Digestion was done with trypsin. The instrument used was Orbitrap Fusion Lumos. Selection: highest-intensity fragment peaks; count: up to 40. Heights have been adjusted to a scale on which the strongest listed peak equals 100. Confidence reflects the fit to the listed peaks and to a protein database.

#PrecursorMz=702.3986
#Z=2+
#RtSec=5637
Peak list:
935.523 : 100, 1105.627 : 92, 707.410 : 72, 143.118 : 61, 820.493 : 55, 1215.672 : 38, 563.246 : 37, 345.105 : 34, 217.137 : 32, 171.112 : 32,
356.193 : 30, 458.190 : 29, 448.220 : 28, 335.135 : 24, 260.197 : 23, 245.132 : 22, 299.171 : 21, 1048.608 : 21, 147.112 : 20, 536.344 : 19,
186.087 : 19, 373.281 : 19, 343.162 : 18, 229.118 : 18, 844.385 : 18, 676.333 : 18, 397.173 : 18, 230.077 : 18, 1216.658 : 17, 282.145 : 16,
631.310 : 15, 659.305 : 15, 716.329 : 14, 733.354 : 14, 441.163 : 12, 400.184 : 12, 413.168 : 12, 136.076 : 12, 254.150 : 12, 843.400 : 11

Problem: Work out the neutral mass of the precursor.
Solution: 1402.783 Da, i.e. (m/z − 1.00728) × 2.

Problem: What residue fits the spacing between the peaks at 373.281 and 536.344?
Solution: Taking the difference yields 163.063, in agreement with tyrosine (Y), residue mass 163.063.

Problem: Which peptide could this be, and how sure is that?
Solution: GLQGIDLGNYIIK
Match probability: 0.99

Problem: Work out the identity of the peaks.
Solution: 935.523 = y8; 1105.627 = y10; 707.410 = y6; 143.118 = a2; 820.493 = y7; 1215.672 = y11-H2O; 171.112 = b2; 356.193 = b4; 448.220 = internal LGNY; 335.135 = internal GNY; 260.197 = y2; 299.171 = b3; 1048.608 = y9; 147.112 = y1; 536.344 = y4; 186.087 = internal QG; 373.281 = y3; 229.118 = internal ID; 1216.658 = y11-NH3; 282.145 = b3-NH3; 400.184 = internal DLGN; 136.076 = Imm-Y